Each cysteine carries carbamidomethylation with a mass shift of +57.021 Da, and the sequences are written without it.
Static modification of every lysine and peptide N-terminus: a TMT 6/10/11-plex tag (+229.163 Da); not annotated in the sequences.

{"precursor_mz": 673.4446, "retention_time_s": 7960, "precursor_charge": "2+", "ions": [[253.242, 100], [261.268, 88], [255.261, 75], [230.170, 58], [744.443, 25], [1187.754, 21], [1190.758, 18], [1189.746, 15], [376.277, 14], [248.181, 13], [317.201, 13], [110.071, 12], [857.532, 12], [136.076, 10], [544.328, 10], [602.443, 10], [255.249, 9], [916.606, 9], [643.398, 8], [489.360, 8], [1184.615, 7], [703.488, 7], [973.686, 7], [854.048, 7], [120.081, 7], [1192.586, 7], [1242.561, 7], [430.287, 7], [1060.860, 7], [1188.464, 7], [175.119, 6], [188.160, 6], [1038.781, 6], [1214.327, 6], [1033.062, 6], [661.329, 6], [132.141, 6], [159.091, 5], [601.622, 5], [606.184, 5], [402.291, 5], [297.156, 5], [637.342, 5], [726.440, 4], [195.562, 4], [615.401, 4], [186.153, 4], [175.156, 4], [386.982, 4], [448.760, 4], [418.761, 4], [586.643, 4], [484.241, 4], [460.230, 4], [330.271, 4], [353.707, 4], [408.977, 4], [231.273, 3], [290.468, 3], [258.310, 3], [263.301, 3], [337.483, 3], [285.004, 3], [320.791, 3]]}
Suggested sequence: SLGGVTLLK
Certainty: low, 50%
Next best: SLGGVTILK - low, 50%
Neutral mass: 1344.875 Da
Peak identities for the first candidate:
230.170  tag ion
317.201  b1
376.277  y1
402.291  a2
430.287  b2
489.360  y2
544.328  b4
602.443  y3
615.401  a5
643.398  b5
703.488  y4
726.440  b6-H2O
744.443  b6
857.532  b7
916.606  y7

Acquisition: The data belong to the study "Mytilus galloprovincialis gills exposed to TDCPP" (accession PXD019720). The sample is from Mytilus galloprovincialis. Sample details: run type: fraction series; material: gills; mixed conditions: control, solvent control (acetone) and TDCPP 10 µg/L at 7 and 28 days; extract: high pH reversed-phase peptide fraction; fraction: fraction 8. Cleaved with trypsin. MS/MS acquired on LTQ Orbitrap Elite.